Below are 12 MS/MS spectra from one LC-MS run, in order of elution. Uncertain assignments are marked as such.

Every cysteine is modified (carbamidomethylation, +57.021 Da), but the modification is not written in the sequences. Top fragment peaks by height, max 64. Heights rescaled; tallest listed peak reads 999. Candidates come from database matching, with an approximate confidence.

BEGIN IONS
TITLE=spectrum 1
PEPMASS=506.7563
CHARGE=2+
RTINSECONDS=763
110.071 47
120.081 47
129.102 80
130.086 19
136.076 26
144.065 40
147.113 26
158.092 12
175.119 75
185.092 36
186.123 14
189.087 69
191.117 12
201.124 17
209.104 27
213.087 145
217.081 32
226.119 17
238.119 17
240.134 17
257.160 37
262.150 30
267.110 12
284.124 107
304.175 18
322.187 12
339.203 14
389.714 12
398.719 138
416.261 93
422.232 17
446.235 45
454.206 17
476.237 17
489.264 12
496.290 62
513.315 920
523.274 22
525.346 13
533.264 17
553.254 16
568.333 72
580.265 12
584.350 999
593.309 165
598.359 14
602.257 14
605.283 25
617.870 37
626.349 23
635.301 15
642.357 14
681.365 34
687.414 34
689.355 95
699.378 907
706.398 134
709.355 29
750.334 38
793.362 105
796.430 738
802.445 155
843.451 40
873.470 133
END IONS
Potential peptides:
1. DTPDAPGLAR, 0.99
PTMs: none | Theoretical neutral mass: 1011.4985 Da | Bonds covered: 6 of 9 | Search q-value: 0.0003
Explained peaks: 158.09: y1-NH3 | 175.12: y1 | 185.09: PD-CO internal | 189.09: a2 | 213.09: PD internal | 217.08: b2 | 226.12: APG internal | 257.16: y5^2 | 284.12: PDA internal | 339.20: APGL internal | 389.71: y8-H2O^2 | 398.72: y8^2 | 416.26: y4 | 496.29: y5-NH3 | 513.32: y5 | 584.35: y6 | 681.37: y7-H2O | 699.38: y7 | 796.43: y8

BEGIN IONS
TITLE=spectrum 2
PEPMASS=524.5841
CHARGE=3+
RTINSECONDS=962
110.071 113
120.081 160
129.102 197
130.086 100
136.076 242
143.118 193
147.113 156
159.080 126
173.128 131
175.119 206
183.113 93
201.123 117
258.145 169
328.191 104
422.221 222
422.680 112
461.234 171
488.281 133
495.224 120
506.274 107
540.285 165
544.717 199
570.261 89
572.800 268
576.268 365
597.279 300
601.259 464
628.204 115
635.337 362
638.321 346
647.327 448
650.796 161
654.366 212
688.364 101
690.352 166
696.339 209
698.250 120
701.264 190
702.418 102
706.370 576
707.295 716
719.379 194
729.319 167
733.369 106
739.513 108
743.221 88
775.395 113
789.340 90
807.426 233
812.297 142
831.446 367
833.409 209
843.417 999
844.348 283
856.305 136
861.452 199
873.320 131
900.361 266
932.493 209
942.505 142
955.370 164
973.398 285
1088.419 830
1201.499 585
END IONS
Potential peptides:
1. LSAVLDEHMDDQAK, 0.99
PTMs: none | Theoretical neutral mass: 1570.7297 Da | Bonds covered: 10 of 13 | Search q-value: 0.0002
Explained peaks: 110.07: H immonium | 129.10: y1-H2O | 130.09: y1-NH3 | 147.11: y1 | 173.13: a2 | 183.11: b2-H2O | 201.12: b2 | 258.15: SAV internal | 422.68: y7^2 | 461.23: y4 | 544.72: y9^2 | 576.27: y5 | 601.26: y10^2 | 650.80: y11^2 | 707.30: y6 | 844.35: y7 | 973.40: y8 | 1088.42: y9 | 1201.50: y10

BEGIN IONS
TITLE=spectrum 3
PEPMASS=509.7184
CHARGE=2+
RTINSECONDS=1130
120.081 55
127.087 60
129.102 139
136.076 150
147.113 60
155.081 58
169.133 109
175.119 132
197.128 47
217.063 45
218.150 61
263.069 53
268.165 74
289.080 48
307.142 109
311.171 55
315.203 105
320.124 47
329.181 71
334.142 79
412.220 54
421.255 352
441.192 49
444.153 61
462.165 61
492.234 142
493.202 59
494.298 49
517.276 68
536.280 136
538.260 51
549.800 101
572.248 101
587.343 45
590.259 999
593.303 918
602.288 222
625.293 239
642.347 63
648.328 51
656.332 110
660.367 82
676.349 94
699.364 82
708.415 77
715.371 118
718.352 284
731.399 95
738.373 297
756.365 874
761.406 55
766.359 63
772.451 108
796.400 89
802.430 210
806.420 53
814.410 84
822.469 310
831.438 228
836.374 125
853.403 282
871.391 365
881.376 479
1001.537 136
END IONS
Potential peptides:
1. M[Oxidation]DYGDFVR, 0.99
PTMs: oxidation on M1 | Theoretical neutral mass: 1017.4226 Da | Bonds covered: 6 of 7 | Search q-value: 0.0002
Explained peaks: 120.08: F immonium | 136.08: Y immonium | 175.12: y1 | 263.07: b2 | 320.12: GDF internal | 421.26: y3 | 536.28: y4 | 593.30: y5 | 756.37: y6 | 871.39: y7

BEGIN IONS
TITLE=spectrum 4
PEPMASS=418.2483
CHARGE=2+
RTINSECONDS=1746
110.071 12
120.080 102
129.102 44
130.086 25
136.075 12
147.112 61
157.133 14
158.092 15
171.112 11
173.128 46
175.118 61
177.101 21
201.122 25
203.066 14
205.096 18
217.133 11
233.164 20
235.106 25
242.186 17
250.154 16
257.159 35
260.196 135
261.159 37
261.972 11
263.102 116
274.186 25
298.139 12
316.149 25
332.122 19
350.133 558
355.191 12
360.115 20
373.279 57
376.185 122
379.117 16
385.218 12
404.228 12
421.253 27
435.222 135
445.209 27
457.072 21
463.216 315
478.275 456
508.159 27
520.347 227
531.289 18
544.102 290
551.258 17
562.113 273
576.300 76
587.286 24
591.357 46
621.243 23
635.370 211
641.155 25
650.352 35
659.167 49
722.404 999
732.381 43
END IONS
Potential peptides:
1. LSDFLIK, 0.99
PTMs: none | Theoretical neutral mass: 834.4851 Da | Bonds covered: 6 of 6 | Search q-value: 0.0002
Explained peaks: 120.08: F immonium | 129.10: y1-H2O | 130.09: y1-NH3 | 147.11: y1 | 173.13: a2 | 201.12: b2 | 203.07: SD internal | 233.16: FL-CO internal | 235.11: DF-CO internal | 242.19: y2-H2O | 260.20: y2 | 261.16: FL internal | 263.10: DF internal | 298.14: b3-H2O | 316.15: b3 | 332.12: SDF-H2O internal | 350.13: SDF internal | 373.28: y3 | 376.19: DFL internal | 435.22: a4 | 445.21: b4-H2O | 463.22: b4 | 520.35: y4 | 576.30: b5 | 635.37: y5 | 722.40: y6

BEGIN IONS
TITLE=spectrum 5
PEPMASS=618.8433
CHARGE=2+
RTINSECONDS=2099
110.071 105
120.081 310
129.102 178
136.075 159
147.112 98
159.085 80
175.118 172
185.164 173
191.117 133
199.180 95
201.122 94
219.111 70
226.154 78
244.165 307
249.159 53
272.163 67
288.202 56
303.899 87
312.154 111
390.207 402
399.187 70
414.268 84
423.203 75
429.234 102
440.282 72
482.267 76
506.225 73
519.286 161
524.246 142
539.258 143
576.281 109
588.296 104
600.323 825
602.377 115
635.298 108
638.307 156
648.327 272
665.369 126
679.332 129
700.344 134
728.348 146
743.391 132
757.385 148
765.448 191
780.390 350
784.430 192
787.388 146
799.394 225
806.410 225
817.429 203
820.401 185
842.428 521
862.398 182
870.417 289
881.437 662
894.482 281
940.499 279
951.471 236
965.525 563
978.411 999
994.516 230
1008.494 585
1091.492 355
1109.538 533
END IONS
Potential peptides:
1. TAVAEYALSLAK, 0.90
PTMs: none | Theoretical neutral mass: 1235.6762 Da | Bonds covered: 5 of 11 | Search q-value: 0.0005
Explained peaks: 129.10: y1-H2O | 136.08: Y immonium | 147.11: y1 | 201.12: y2-NH3 | 244.17: a3 | 272.16: b3 | 602.38: y6 | 635.30: b6 | 765.45: y7 | 894.48: y8 | 965.53: y9

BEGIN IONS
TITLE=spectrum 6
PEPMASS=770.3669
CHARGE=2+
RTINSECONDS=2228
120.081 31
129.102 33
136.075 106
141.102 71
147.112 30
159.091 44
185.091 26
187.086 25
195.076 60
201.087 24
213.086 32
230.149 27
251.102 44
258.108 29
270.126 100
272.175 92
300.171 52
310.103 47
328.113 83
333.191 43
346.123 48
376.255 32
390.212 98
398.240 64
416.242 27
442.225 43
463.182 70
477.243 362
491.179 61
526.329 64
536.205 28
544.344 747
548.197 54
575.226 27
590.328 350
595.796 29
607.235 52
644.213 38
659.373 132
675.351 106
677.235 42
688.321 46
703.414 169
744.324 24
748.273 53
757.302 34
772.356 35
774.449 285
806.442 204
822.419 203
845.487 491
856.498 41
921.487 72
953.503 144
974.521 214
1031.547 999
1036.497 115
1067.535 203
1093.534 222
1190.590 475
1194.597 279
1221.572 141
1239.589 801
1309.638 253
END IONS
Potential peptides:
1. ETDYGEAAIISGWK, 0.99
PTMs: none | Theoretical neutral mass: 1538.7253 Da | Bonds covered: 12 of 13 | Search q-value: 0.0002
Explained peaks: 129.10: y1-H2O | 136.08: Y immonium | 147.11: y1 | 159.09: W immonium | 213.09: b2-H2O | 258.11: GEA internal | 328.11: b3-H2O | 333.19: y2 | 346.12: b3 | 390.21: y3 | 477.24: y4 | 491.18: b4-H2O | 548.20: b5-H2O | 590.33: y5 | 677.24: b6-H2O | 703.41: y6 | 748.27: b7-H2O | 774.45: y7 | 845.49: y8 | 974.52: y9 | 1031.55: y10 | 1309.64: y12
Apparently also in the isolation window: EAFPGDVFYLHSR (2+), giving 201.09: b2 | 675.35: y5 | 822.42: y6 | 921.49: y7 | 1093.53: y9 | 1190.59: y10

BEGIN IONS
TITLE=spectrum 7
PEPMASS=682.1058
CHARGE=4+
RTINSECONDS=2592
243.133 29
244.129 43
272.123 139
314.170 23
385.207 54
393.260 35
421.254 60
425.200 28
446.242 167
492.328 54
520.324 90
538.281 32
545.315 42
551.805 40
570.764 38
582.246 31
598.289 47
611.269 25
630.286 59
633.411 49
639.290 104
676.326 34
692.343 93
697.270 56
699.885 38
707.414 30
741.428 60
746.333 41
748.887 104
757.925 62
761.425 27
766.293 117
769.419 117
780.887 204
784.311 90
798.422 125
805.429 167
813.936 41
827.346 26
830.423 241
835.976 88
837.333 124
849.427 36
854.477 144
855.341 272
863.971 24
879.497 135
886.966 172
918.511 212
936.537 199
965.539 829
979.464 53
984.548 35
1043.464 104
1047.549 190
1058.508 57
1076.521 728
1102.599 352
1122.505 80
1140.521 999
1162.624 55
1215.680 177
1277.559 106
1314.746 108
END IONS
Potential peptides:
1. HESEVDSALSGVTVVLHPVPLESAPR, 0.99
PTMs: none | Theoretical neutral mass: 2724.4083 Da | Bonds covered: 13 of 25 | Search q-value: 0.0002
Explained peaks: 244.13: SGV internal | 385.21: y7^2 | 551.81: y10^2 | 582.25: b5 | 697.27: b6 | 707.41: y13^2 | 757.93: y14^2 | 766.29: b7-H2O | 769.42: y7 | 784.31: b7 | 827.35: a8 | 835.98: y16^2 | 837.33: b8-H2O | 855.34: b8 | 879.50: y17^2 | 965.54: y9 | 1102.60: y10 | 1215.68: y11 | 1314.75: y12

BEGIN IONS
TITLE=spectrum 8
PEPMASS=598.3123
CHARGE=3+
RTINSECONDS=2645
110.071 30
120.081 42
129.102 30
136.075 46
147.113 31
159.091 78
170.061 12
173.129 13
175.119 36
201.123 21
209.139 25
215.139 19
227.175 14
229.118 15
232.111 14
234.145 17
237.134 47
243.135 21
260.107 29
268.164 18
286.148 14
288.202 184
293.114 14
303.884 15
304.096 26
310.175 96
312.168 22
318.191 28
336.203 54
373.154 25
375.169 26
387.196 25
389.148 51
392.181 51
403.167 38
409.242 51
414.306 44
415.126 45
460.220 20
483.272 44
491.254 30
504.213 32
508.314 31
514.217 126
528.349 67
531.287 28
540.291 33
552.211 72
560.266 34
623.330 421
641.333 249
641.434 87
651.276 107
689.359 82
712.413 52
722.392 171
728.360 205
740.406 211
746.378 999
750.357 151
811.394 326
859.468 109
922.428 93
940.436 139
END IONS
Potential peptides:
1. HVVFGTVLEGMDVVYK, 0.99
PTMs: none | Theoretical neutral mass: 1791.9229 Da | Bonds covered: 13 of 15 | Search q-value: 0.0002
Explained peaks: 110.07: H immonium | 120.08: F immonium | 129.10: y1-H2O | 136.08: Y immonium | 147.11: y1 | 173.13: TV-CO internal | 201.12: TV internal | 209.14: a2 | 215.14: LE-CO internal | 237.13: b2 | 243.14: LE internal | 304.10: GMD internal | 310.18: y2 | 312.17: y5^2 | 318.19: b3-H2O | 336.20: b3 | 409.24: y3 | 483.27: b4 | 508.31: y4 | 540.29: b5 | 623.33: y5 | 641.33: b6 | 712.41: a7 | 722.39: b7-H2O | 740.41: b7 | 811.39: y7 | 922.43: y8-H2O | 940.44: y8

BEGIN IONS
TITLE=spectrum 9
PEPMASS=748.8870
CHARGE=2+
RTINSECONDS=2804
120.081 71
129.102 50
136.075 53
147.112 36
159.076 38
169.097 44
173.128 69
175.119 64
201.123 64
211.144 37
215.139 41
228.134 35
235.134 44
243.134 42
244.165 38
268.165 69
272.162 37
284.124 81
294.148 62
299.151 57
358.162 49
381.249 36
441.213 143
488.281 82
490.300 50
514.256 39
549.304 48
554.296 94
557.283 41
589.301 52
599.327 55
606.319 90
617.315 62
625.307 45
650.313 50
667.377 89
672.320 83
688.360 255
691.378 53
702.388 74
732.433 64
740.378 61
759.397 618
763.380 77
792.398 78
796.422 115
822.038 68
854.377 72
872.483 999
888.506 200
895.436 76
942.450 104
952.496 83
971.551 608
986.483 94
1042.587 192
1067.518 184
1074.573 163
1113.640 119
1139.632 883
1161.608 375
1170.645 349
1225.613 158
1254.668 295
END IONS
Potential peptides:
1. TGLSADGVELLFM[Oxidation]K, 0.90
PTMs: oxidation on M13 | Theoretical neutral mass: 1495.7592 Da | Bonds covered: 8 of 13 | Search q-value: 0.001
Explained peaks: 120.08: F immonium | 129.10: y1-H2O | 147.11: y1 | 159.08: b2 | 244.17: a3 | 272.16: b3 | 294.15: y2 | 441.21: y3 | 490.30: y4-CH4SO | 554.30: y4 | 667.38: y5 | 740.38: precursor-NH3^2 | 796.42: y6 | 1074.57: y10-CH4SO | 1161.61: y11-CH4SO | 1225.61: y11

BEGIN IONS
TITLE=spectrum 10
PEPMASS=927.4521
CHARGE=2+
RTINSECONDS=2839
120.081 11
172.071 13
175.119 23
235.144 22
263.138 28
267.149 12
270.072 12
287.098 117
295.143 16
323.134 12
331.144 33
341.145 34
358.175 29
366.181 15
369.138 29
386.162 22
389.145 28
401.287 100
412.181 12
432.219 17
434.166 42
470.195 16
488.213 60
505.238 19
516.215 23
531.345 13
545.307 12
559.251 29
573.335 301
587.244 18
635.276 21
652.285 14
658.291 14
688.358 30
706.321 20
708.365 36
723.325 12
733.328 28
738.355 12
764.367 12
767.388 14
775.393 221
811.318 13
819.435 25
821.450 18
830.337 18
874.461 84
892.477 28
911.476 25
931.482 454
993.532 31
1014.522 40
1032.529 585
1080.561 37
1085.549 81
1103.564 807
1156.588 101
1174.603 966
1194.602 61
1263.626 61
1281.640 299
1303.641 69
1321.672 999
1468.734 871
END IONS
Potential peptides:
1. GNDVFFAATGVSDGDLLR, 0.99
PTMs: none | Theoretical neutral mass: 1852.8955 Da | Bonds covered: 14 of 17 | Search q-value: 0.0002
Explained peaks: 120.08: F immonium | 172.07: b2 | 175.12: y1 | 267.15: FF-CO internal | 270.07: b3-NH3 | 287.10: b3 | 295.14: FF internal | 366.18: FFA internal | 369.14: b4-NH3 | 386.16: b4 | 401.29: y3 | 573.34: y5 | 688.36: y6 | 733.33: b7-H2O | 775.39: y7 | 874.46: y8 | 931.48: y9 | 1014.52: y10-H2O | 1032.53: y10 | 1085.55: y11-H2O | 1103.56: y11 | 1156.59: y12-H2O | 1174.60: y12 | 1321.67: y13 | 1468.73: y14

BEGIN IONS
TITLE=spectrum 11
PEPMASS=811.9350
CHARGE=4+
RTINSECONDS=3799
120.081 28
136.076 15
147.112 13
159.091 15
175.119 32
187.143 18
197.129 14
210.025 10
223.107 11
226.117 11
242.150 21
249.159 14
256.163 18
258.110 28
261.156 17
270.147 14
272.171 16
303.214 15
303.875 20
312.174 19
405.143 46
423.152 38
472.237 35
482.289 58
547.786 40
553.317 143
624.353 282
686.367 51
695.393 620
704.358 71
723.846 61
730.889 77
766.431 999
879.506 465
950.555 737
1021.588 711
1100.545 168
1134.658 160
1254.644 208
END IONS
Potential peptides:
1. SSTM[Oxidation]VTPLLHGLPMASLSAAELAALAAAAAVHR, 0.90
PTMs: oxidation on M4 | Theoretical neutral mass: 3243.7108 Da | Bonds covered: 12 of 32 | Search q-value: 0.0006
Explained peaks: 175.12: y1 | 242.15: AAV internal | 256.16: LAA internal | 258.11: b3-H2O | 312.17: y2 | 405.14: b4-H2O | 423.15: b4 | 482.29: y4 | 553.32: y5 | 624.35: y6 | 695.39: y7 | 766.43: y8 | 879.51: y9 | 950.56: y10 | 1021.59: y11 | 1134.66: y12

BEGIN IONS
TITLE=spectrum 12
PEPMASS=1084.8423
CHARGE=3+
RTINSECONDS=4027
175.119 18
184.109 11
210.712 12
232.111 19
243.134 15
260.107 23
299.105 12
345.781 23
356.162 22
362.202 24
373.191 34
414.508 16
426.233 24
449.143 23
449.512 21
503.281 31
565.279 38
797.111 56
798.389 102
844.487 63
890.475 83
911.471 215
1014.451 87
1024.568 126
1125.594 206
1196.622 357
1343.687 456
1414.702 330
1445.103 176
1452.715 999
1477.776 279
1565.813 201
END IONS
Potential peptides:
1. QMIESGTGLDWAM[Oxidation]AEAMAFATLLSEGNHVR, 0.60
2. QMIESGTGLDWAMAEAM[Oxidation]AFATLLSEGNHVR, 0.30
Explained peaks for the leading candidate: 175.12: y1 | 232.11: a2 | 243.13: IE internal | 260.11: b2 | 356.16: b3-NH3 | 373.19: b3 | 565.28: y5-NH3 | 798.39: y7 | 911.47: y8 | 1014.45: b10-H2O | 1024.57: y9 | 1125.59: y10 | 1196.62: y11 | 1343.69: y12

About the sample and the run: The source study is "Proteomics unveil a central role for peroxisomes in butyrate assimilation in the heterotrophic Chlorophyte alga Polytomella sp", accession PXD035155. The sample material stems from Polytomella sp. SAG 198.80. Peptides were produced with trypsin as the protease. Instrument | Q Exactive HF.